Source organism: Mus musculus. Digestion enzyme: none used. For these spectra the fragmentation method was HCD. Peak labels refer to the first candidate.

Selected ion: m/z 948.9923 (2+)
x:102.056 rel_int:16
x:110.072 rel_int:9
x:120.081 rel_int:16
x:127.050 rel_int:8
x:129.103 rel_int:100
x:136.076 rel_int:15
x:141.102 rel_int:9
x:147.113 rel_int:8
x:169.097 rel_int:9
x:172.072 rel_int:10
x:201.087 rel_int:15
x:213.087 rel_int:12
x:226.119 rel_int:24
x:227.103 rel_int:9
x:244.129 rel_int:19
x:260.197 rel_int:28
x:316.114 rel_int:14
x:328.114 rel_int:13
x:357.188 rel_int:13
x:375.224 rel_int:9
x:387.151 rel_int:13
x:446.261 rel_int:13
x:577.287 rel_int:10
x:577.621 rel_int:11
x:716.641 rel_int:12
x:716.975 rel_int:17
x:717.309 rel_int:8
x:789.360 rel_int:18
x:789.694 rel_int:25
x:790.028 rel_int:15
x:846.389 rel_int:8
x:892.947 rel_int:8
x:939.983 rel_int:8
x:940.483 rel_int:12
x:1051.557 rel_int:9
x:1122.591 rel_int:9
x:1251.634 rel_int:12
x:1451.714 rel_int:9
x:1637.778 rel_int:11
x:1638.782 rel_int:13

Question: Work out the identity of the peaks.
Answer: 260.197 [y(2) +KI], 375.224 [y(3) +D], 446.261 [y(4) +A], 201.087 [b(2) +AE], 357.188 [b(3) +R], 1051.557 [b(9)], 1122.591 [b(10) +A], 1251.634 [b(11) +E], 1451.714 [b(13) +AE], 1637.778 [b(15) +AD], 939.983 [precursor-H2O(2+)], 940.483 [precursor-NH3(2+)], 316.114 [int(EAD)], 387.151 [int(AEAD)], 102.056 [E immonium], 1638.782 [b(15)+i]

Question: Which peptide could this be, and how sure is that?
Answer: AERPLNEQIAEAEADKI
Estimated probability: 0.99

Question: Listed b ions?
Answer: b2, b3, b9, b10, b11, b13 and b15.